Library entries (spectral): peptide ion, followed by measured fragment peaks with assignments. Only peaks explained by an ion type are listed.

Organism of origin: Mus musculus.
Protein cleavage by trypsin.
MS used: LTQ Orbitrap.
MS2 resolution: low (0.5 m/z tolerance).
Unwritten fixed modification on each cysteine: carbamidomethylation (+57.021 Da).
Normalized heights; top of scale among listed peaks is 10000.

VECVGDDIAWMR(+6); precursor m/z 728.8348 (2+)
> 1276.58[725] [b11]
> 1228.54[2578] [y10]
> 1145.50[2491] [b10]
> 1068.64[4085] [y9]
> 970.42[2132] [y8 13C]
> 969.49[9597] [y8]
> 959.25[3305] [b9]
> 941.30[821] [b9-18]
> 912.51[2411] [y7]
> 888.24[1641] [b8]
> 797.28[2219] [y6]
> 682.53[1184] [y5]
> 679.37[982] [y11^2]
> 614.77[10000] [y10^2]
> 570.47[981] [y4 13C]
> 569.39[4009] [y4]
> 545.14[1361] [b5]
> 498.32[5300] [y3]
> 488.28[635] [b4]
> 460.39[624] [a4]
> 389.26[1761] [b3]
> 371.10[672] [b3-18]
> 312.31[2018] [y2]
Match probability: 99%

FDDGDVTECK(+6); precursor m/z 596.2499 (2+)
> 1044.47[2075] [y9]
> 1026.67[722] [y9-18]
> 929.48[10000] [y8]
> 879.23[1411] [b8]
> 814.57[1935] [y7]
> 757.49[1491] [y6]
> 649.41[1353] [b6]
> 642.34[2706] [y5]
> 631.31[1345] [b6-18]
> 587.45[8361] [precursor-18^2]
> 551.37[641] [b5 13C]
> 550.31[1740] [b5]
> 543.40[5684] [y4]
> 532.26[1308] [b5-18]
> 378.14[842] [b3]
> 313.34[2024] [y2]
> 263.11[1960] [b2]
> 235.19[681] [a2]
Match probability: 99%